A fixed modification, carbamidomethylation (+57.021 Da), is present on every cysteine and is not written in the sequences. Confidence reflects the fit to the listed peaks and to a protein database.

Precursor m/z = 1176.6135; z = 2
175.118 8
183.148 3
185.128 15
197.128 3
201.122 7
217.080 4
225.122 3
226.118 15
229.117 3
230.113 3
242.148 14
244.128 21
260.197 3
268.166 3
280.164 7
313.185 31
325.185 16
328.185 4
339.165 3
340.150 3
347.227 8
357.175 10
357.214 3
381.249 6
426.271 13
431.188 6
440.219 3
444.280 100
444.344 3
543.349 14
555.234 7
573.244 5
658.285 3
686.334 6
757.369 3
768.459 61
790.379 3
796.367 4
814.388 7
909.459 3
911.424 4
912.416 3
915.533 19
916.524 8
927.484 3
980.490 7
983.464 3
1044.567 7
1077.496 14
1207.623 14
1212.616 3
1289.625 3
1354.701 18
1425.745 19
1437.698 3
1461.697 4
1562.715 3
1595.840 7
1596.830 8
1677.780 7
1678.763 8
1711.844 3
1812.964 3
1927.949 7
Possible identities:
  ALQLDTDGLAFYEFPQVPSLK | 99%
Theoretical neutral mass: 2351.2049 Da
Protein: Uncharacterized protein (PTTT1_LOCUS14237, A0A8J9S2C8)
Protein positions: 142-162
Organism: Phaeodactylum tricornutum
Peak labels: {"260.197": "y2", "347.227": "y3", "444.280": "y4", "543.349": "y5", "768.459": "y7", "915.533": "y8", "1044.567": "y9", "1207.623": "y10", "1354.701": "y11", "1425.745": "y12", "1595.840": "y14", "185.128": "b2", "313.185": "b3", "426.271": "b4", "757.369": "b7", "814.388": "b8", "927.484": "b9", "1437.698": "b13", "909.459": "b9-H2O", "980.490": "b10-H2O", "197.128": "int. VP", "201.122": "int. SL", "217.080": "int. DT", "226.118": "int. PQ", "229.117": "int. LD", "242.148": "int. LQ", "325.185": "int. PQV", "357.175": "int. QLD", "1596.830": "y14 isotope"}

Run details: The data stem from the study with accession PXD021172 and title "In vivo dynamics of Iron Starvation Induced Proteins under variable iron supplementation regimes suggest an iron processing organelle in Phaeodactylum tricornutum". The sample under study is from Phaeodactylum tricornutum. The sample: material: cells. The protease here was trypsin. Instrument: Q Exactive Plus.